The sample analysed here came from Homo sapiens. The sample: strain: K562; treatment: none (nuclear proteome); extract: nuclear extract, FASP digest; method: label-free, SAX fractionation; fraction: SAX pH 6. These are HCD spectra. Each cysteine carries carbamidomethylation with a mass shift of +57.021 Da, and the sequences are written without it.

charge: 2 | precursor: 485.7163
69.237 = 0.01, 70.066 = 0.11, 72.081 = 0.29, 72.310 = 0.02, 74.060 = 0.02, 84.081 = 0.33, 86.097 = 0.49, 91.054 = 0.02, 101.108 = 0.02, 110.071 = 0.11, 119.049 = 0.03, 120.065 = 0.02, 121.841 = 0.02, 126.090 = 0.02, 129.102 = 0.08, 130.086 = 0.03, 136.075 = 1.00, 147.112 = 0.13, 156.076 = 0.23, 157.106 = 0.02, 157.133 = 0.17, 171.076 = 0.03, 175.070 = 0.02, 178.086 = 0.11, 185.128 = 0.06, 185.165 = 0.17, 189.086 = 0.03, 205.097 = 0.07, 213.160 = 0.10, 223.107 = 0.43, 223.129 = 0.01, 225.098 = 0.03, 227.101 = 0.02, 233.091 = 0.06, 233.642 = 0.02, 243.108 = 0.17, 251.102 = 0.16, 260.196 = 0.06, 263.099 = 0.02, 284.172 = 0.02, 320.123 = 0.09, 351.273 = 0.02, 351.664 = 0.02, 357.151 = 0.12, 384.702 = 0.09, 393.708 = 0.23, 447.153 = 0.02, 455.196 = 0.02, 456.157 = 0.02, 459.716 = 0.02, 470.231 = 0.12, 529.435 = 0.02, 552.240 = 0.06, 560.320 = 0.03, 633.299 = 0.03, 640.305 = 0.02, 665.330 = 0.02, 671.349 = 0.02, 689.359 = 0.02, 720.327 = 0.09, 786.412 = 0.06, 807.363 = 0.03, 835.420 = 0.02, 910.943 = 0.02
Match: YSSYLNSH
Estimated confidence: 99%
Mods: none
Precursor error: -1.2 ppm
Matched intensity: 54%
Backbone bonds with an ion: 7 of 7
Organism: Homo sapiens
Precursor neutral mass: 969.418 Da
Stretches of unproven order: none
Peak identities:
ion	m/z
immonium Y	136.075
immonium L/I	86.097
a2	223.107
y1	156.076
y2	243.108
b2	251.102
y4	470.231
y3	357.151
immonium H	110.071
y6	720.327
b3-H2O	320.123
b2-H2O	233.091
y2-H2O	225.098
y5	633.299
y7	807.363
y6-H2O++	351.664
SS internal	175.070